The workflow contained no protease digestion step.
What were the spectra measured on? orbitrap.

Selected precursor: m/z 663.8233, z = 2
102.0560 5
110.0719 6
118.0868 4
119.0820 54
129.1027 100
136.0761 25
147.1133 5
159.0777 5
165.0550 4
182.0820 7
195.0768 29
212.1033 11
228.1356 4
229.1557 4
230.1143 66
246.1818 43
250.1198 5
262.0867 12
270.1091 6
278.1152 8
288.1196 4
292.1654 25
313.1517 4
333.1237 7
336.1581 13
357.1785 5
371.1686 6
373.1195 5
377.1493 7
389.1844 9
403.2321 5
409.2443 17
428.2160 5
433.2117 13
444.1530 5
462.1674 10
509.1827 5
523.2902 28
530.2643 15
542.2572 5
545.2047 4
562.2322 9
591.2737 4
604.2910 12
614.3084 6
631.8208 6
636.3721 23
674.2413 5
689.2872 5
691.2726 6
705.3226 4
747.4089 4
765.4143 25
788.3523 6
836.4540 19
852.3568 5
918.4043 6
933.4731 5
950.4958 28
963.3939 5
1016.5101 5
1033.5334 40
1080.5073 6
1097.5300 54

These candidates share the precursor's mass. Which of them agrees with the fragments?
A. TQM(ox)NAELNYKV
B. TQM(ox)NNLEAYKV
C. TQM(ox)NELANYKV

The answer is A.

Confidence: 99%
Assigned peaks: 102.0560 (imm(E)), 118.0868 (y1), 136.0761 (imm(Y)), 212.1033 (b2-H2O), 228.1356 (int(LN)), 229.1557 (y2-NH3), 230.1143 (b2), 246.1818 (y2), 250.1198 (int(NY-CO)), 262.0867 (int(M(ox)N)), 278.1152 (int(NY)), 292.1654 (int(YK)), 313.1517 (b3-CH4SO), 333.1237 (int(M(ox)NA)), 357.1785 (int(ELN)), 377.1493 (b3), 409.2443 (y3), 428.2160 (int(NAEL)), 462.1674 (int(M(ox)NAE)), 523.2902 (y4), 545.2047 (b5-NH3), 562.2322 (b5), 604.2910 (y10-H2O²⁺), 631.8208 (prec-CH4SO²⁺), 636.3721 (y5), 674.2413 (b6-NH3), 691.2726 (b6), 747.4089 (y6-H2O), 765.4143 (y6), 836.4540 (y7), 918.4043 (b8), 933.4731 (y8-NH3), 950.4958 (y8), 1033.5334 (y9-CH4SO), 1080.5073 (y9-NH3), 1097.5300 (y9)